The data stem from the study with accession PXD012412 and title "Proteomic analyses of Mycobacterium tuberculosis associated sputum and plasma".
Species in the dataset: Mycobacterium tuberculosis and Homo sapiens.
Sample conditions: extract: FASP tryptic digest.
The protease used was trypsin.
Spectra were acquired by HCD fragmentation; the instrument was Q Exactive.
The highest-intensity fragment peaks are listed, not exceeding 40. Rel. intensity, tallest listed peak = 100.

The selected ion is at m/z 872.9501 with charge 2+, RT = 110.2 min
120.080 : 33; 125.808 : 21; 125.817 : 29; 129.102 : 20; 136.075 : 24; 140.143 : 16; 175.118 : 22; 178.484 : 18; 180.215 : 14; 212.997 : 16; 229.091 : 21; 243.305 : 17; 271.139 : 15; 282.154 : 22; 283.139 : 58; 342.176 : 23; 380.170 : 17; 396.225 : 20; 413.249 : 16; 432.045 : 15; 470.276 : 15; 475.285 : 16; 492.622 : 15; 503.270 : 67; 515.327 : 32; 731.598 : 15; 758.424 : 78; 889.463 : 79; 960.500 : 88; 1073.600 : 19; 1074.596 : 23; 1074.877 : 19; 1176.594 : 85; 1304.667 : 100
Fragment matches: 175.118 is y1; 515.327 is y5; 758.424 is y7; 889.463 is y8; 960.500 is y9; 1073.600 is y10; 1176.594 is y11; 1304.667 is y12; 342.176 is b4; 229.091 is internal-GNG; 271.139 is internal-NGV; 470.276 is internal-WGLL; 1074.596 is y10 isotope
Putative peptide: LGNGVQCLAMGWGLLGR - almost certain, 99%
PTMs: none | Molecular formula: C76H125N23O20S2 | Calculated monoisotopic mass: 1743.8913 Da | Precursor mass error: -3.2 ppm | Intensity explained: 55% | Backbone bonds with an ion: 9 of 16 | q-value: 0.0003 | Source protein: Neutrophil elastase (ELANE, P08246) | Organism: Homo sapiens | Order not fixed by the main ion series: L1-G4, G11-W12, G13-G16